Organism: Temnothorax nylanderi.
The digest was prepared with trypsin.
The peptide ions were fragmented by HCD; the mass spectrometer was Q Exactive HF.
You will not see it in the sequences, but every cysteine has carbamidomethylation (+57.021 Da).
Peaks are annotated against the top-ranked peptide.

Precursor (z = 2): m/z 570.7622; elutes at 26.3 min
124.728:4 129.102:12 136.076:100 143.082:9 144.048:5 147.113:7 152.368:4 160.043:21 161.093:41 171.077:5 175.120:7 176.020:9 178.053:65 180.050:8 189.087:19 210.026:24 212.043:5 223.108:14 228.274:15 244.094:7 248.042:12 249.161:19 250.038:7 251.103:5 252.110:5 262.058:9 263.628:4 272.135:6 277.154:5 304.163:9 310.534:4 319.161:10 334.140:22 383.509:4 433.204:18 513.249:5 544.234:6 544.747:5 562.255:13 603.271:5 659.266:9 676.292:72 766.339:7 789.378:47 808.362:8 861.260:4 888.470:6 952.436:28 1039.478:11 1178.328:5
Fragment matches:
* 129.102 = y1-18
* 136.076 = imm. Y
* 147.113 = y1
* 161.093 = a2
* 171.077 = b2-18
* 189.087 = b2
* 223.108 = internal SY-28
* 244.094 = internal NE
* 249.161 = internal YI-28
* 251.103 = internal SY
* 277.154 = internal YI
* 319.161 = y3
* 334.140 = b3-18
* 433.204 = y4
* 544.234 = y5-18
* 562.255 = y5
* 659.266 = y6-17
* 676.292 = y6
* 789.378 = y7
* 952.436 = y8
* 1039.478 = y9
Possible sequences:
#1 TSYINENGDK (firm)
Formula: C47H73N13O20; Intensity explained: 63%; Backbone bonds with an ion: 8 of 9; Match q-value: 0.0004; Protein match: Puromycin-sensitive aminopeptidase-like protein (LOC112454655, A0A6J1PQD4); Residues: 154-163; Observed mass: 1139.510 Da; Stretches of unproven order: G8-D9